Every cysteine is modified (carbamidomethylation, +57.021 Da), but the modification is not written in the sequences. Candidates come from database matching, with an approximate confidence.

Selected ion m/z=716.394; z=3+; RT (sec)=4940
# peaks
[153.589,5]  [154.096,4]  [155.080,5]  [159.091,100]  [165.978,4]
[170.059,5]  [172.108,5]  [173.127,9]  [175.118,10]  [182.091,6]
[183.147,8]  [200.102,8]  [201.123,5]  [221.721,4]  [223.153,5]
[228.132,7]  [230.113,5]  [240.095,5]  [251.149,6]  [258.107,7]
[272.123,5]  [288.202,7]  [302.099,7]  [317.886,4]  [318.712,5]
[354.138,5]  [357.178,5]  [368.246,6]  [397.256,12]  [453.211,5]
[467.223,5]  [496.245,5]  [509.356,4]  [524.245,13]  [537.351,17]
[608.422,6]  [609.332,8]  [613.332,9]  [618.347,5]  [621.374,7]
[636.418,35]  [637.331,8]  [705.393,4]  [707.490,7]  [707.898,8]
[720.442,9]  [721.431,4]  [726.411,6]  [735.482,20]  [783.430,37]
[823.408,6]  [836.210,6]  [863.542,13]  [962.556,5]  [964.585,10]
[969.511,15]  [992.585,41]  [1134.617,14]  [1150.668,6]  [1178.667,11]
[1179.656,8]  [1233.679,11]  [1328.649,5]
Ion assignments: {"y3 +HIK": 397.256, "y5 +TD": 613.332, "y6 +L": 726.411, "y7 +G": 783.430, "y8 +W": 969.511, "b5": 537.351, "b6 +V": 636.418, "b6(2+)": 318.712, "b7 +V": 735.482, "b7(2+)": 368.246, "b8 +Q": 863.542, "b9 +E": 992.585, "b10 +W": 1178.667, "b3-H2O(2+)": 154.096, "a5": 509.356, "a6": 608.422, "a7": 707.490, "a9": 964.585, "a10": 1150.668, "internal-HI-CO": 223.153, "internal-VQ": 228.132, "internal-QE-CO": 230.113, "internal-QE-H2O": 240.095, "internal-HI": 251.149, "internal-QE": 258.107, "internal-TDH": 354.138, "internal-VQE": 357.178, "internal-LTDH": 467.223, "immonium W": 159.091}
Candidate peptides: {"RPAVIVVQEWWGLTDHIK": "firm, 99%"}
Mods: none
Calculated mass: 2146.1687 Da
Intensity explained: 65%
Bond coverage: 10 of 17
Precursor neutral mass: 2146.160 Da
Order taken from the database: R1-I5, T14-D15, H16-K18

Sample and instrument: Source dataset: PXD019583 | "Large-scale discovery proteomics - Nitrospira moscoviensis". The material is from Nitrospira moscoviensis. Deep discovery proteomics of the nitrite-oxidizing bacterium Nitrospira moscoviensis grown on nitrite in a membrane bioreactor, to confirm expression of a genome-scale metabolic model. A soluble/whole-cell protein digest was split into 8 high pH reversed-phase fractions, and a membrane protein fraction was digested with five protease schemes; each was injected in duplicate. Experimental condition: run type: fraction series; strain: M-1; genome: NZ_CP011801.1; material: cells; medium: NOB mineral salts medium with nitrite; setting: membrane bioreactor, steady state; extract: soluble protein fraction, high pH reversed-phase fractionated; fraction: high pH fraction 8. The peptides come from proteins digested with trypsin. Instrument of acquisition: Q Exactive.